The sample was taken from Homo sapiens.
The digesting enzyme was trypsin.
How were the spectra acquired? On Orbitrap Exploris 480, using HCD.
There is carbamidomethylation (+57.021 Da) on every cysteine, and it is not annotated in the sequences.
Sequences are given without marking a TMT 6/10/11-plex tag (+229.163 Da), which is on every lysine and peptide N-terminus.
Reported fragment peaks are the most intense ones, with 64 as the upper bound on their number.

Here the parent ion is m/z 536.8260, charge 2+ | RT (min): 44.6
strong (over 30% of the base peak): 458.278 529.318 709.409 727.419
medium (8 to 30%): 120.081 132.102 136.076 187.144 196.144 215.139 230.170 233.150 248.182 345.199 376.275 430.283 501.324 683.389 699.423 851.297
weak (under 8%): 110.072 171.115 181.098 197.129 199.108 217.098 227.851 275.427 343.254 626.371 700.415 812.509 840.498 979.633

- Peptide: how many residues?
  Residues: 8.

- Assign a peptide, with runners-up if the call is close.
  DIAPTLTL
Probability: 0.99
Also possible: none

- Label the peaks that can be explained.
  {"y1": 132.10, "internal-PT-CO": 171.12, "internal-PT-H2O": 181.10, "internal-PT": 199.11, "y2-H2O": 215.14, "cleaved tag": 230.17, "y2": 233.15, "b1": 345.20, "a2": 430.28, "b2": 458.28, "a3": 501.32, "b3": 529.32, "b4": 626.37, "a5": 699.42, "b5-H2O": 709.41, "b5": 727.42, "a6": 812.51, "b6": 840.50}

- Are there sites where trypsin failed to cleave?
  No, none.

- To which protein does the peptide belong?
  Haptoglobin (HP, P00738), residues 216 to 223; number of other genes with the same peptide: 1.

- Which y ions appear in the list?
  y1 and y2.